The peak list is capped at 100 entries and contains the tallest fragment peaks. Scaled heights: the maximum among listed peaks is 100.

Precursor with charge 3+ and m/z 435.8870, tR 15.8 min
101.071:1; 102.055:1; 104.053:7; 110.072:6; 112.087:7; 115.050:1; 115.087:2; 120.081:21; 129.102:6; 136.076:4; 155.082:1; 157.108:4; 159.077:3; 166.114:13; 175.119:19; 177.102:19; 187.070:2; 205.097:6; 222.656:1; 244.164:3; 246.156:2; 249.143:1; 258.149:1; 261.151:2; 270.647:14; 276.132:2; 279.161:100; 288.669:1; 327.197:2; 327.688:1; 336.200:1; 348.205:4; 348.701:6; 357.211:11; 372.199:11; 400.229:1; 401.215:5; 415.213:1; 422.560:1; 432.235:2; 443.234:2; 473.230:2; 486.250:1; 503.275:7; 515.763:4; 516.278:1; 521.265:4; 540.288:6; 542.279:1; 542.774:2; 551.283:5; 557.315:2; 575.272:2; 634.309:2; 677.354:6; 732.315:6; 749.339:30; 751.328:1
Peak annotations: y4++ at 279.16 | b7 at 749.34 | F immonium at 120.08 | y1 at 175.12 | GF-CO internal at 177.10 | y4-NH3++ at 270.65 | y2++ at 166.11 | R-NH3 immonium at 112.09 | b5 at 503.28 | M immonium at 104.05 | GF internal at 205.10 | y4-NH3 at 540.29 | b7-NH3 at 732.32 | y1-H2O at 157.11 | b4 at 432.24 | b6 at 634.31 | y4 at 557.32 | y10++ at 575.27 | y8++ at 473.23 | y3-NH3 at 443.23 | GFA internal at 276.13 | E immonium at 102.06 | b5-NH3 at 486.25 | b4-NH3 at 415.21
ID: RGFAAMDPERR - 99%
PTMs: none
Mass error: -1.2 ppm
Share of listed intensity explained: 72%
Bonds covered: 8 of 10
Source protein: General stress protein GsiB (CCNA_01236, A0A0H3C7G4)
Residues: 21-31
Precursor neutral mass: 1304.639 Da
Residues the ladder does not order: G2-F3, P8-E9

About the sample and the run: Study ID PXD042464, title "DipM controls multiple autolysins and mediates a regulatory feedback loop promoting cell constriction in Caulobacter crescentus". The sample comes from Caulobacter vibrioides. Sample details: strain: NA1000 derivative; material: cells; extract: anti-FLAG co-immunoprecipitation after formaldehyde crosslinking. Enzyme used for proteolysis: trypsin. Acquisition details: instrument Q Exactive Plus, fragmentation HCD.